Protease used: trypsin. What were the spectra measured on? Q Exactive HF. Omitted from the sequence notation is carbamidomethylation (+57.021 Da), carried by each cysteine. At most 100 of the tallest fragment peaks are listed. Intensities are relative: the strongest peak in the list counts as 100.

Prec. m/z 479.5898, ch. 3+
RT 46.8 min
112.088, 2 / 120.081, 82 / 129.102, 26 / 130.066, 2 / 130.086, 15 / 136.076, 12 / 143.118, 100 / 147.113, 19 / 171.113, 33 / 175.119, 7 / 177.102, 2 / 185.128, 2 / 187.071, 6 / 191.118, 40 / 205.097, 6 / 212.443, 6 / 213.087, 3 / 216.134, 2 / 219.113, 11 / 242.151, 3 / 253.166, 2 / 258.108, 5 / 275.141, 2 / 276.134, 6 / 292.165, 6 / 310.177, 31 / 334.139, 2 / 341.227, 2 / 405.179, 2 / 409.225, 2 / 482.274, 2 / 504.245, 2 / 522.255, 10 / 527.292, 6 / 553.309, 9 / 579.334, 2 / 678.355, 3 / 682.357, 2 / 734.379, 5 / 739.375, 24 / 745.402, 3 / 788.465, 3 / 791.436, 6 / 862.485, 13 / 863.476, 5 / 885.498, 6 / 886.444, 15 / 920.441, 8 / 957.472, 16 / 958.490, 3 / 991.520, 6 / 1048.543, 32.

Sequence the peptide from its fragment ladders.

Charge 3+ and m/z 479.5898 put the neutral mass of the precursor at 1435.748 Da.

For the y series, read from the C-terminus and start from water plus a proton (19.018):
y1 147.113: +128.095 = K
y2 310.177: +163.064 = Y
y4 522.255: +212.078 = a gap that fits D + P (order open)
y5 678.355: +156.100 = R
y6 791.436: +113.081 = L/I
y7 862.485: +71.049 = A
y8 991.520: +129.035 = E
y9 1048.543: +57.023 = G
Difference between MH+ and the last y ion: 388.21 = residues not identified by this step

b series, N-terminal residue first, counted from a proton (1.007):
b2 171.113: +170.106 = a gap that fits A + V, or G + L/I (order open)
b3 242.151: +71.038 = A

Given the precursor mass, the b ion at 242.151 and the y ion at 1048.543 break bonds that are 147.07 apart: F

Result: <170.106>AFGEALR<212.078>YK, incomplete where a mass is shown. Each L may be isoleucine.

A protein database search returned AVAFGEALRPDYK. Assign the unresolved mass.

AV weighs 170.106, for the gap of 170.106.
PD weighs 212.080, for the gap of 212.078.
Total: 1435.746 Da calculated, 1435.748 Da from the precursor.

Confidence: firm
Fragment ions:
ion	m/z
imm(R-NH3)	112.088
imm(F)	120.081
y1-H2O	129.102
y1-NH3	130.086
imm(Y)	136.076
a2	143.118
y1	147.113
b2	171.113
internal FG-CO	177.102
internal AL	185.128
internal GE	187.071
internal AF-CO	191.118
internal FG	205.097
internal PD	213.087
internal AF	219.113
b3	242.151
internal GEA	258.108
internal AFG	276.134
y2-H2O	292.165
y2	310.177
internal FGE	334.139
internal ALR	341.227
internal AFGE	405.179
internal LRPD	482.274
y4-H2O	504.245
y4	522.255
y5	678.355
y6	791.436
y7	862.485
y8	991.520
y9	1048.543